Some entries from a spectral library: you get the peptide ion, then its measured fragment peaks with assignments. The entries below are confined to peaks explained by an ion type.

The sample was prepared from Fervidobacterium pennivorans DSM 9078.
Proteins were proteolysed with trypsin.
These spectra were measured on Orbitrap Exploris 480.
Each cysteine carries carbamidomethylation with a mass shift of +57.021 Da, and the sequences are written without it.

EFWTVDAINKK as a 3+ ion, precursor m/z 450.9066
mass=120.08, height=86 imm F
mass=129.10, height=30 y1-H2O
mass=147.11, height=7 y1
mass=159.09, height=100 imm W
mass=173.13, height=44 internal-TV-CO
mass=201.12, height=11 internal-TV
mass=243.14, height=10 internal-NK
mass=249.12, height=20 a2
mass=288.13, height=8 internal-WT
mass=389.25, height=15 y3
mass=394.24, height=6 y7++
mass=444.76, height=9 y8++
mass=502.33, height=7 y4
mass=573.37, height=15 y5
mass=688.40, height=37 y6
mass=787.47, height=14 y7
mass=888.51, height=15 y8
Reliability: confident, 99%

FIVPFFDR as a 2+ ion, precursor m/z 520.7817
mass=120.08, height=46 imm F
mass=158.09, height=2 y1-NH3
mass=175.12, height=28 y1
mass=217.13, height=8 internal-PF-CO
mass=233.16, height=99 a2
mass=245.13, height=7 internal-PF
mass=261.16, height=60 b2
mass=273.12, height=3 y2-NH3
mass=290.15, height=2 y2
mass=341.17, height=25 y5++
mass=392.20, height=2 internal-PFF
mass=420.19, height=3 y3-NH3
mass=437.21, height=7 y3
mass=507.22, height=3 internal-PFFD
mass=567.26, height=2 y4-NH3
mass=584.28, height=12 y4
mass=664.31, height=6 y5-NH3
mass=681.34, height=100 y5
mass=780.40, height=36 y6
mass=893.49, height=4 y7
Reliability: confident, 99%